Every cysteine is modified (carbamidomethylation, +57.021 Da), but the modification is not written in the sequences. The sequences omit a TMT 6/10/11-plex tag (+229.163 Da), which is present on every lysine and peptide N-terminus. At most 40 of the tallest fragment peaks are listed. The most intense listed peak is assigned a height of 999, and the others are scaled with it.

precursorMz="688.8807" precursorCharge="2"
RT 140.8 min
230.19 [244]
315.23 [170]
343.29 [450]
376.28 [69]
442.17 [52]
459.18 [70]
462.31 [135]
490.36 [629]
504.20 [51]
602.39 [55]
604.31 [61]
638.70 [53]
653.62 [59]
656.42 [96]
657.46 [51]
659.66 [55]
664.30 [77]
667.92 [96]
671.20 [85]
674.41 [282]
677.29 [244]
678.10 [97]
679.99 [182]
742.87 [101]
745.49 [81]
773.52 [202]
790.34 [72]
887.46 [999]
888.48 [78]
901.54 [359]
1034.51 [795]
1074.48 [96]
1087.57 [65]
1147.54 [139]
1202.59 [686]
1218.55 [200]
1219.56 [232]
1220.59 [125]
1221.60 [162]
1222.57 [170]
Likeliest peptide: LFPSVQWDR
Est. probability: 0.99
Lower-ranked matches: none
Modified residues: only the fixed ones
Formula: C62[13C]4H98N15[15N]O16
Theoretical neutral mass: 1375.7451 Da
Error: +1.2 ppm
Intensity explained: 69%
Source protein: AP-4 complex subunit mu-1 (AP4M1, O00189)
Taxon: Homo sapiens
Precursor neutral mass: 1375.747 Da
Stretches of unproven order: none
Matched peaks: 887.46: y7 | 1034.51: y8 | 1202.59: b8 | 490.36: b2 | 343.29: b1 | 901.54: b6 | 674.41: b4 | 773.52: b5 | 679.99: precursor-H2O++ | 315.23: a1 | 462.31: a2 | 656.42: b4-H2O | 745.49: a5 | 888.48: y7 13C | 790.34: y6 | 459.18: y3-NH3 | 1087.57: b7 | 604.31: y4 | 657.46: b4-H2O 13C

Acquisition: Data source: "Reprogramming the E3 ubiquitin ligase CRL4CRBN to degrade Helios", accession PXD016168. Organism: Homo sapiens. Experimental condition: run type: fraction series; strain: Jurkat; material: cells; health: T-cell acute lymphoblastic leukemia cell line; time: 4 hours; tmt channels: vehicle (DMSO) x3, ALV1 1 µM, ALV2 1 µM; fraction: 1. Digestion of the proteins employed trypsin. These are CID spectra acquired on Orbitrap Fusion Lumos. Expect fragment mass errors of up to 0.5 m/z.